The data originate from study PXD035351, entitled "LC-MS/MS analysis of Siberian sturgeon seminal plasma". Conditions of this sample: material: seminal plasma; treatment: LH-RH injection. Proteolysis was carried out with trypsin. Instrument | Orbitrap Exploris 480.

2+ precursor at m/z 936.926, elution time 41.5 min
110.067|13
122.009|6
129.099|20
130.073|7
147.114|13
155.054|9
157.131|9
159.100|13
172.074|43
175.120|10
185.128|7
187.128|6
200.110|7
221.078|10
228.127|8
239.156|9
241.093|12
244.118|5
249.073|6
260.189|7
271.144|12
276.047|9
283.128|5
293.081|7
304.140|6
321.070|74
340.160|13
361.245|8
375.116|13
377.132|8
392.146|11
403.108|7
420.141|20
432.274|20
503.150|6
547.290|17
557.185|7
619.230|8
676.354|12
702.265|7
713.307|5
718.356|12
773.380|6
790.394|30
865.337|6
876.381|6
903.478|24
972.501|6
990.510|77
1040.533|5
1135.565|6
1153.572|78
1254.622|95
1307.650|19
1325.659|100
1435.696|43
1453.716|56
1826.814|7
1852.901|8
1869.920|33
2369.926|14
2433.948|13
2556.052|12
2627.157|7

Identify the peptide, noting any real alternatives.
GNC(+45.99)VQATYSLNEDATIK
Reliability: 99%

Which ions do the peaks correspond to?
m/z 1325.659: y12
m/z 1254.622: y11
m/z 1153.572: y10
m/z 990.510: y9
m/z 321.070: b3
m/z 1453.716: y13
m/z 1435.696: y13-H2O
m/z 172.074: b2
m/z 790.394: y7
m/z 903.478: y8
m/z 420.141: b4
m/z 1307.650: y12-H2O
m/z 147.114: y1
m/z 676.354: y6
m/z 718.356: y13-H2O++
m/z 221.078: internal C(+45.99)V-CO
m/z 361.245: y3
m/z 619.230: b6
m/z 377.132: internal C(+45.99)VQ
m/z 403.108: b4-NH3
m/z 702.265: b7-H2O
m/z 1135.565: y10-H2O
m/z 972.501: y9-H2O
m/z 865.337: b8-H2O
m/z 249.073: internal C(+45.99)V

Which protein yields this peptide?
Apolipoprotein D (EOD39_8669, A0A662YZ15, Acipenser ruthenus), residues 84 to 100; number of other genes with the same peptide: 1.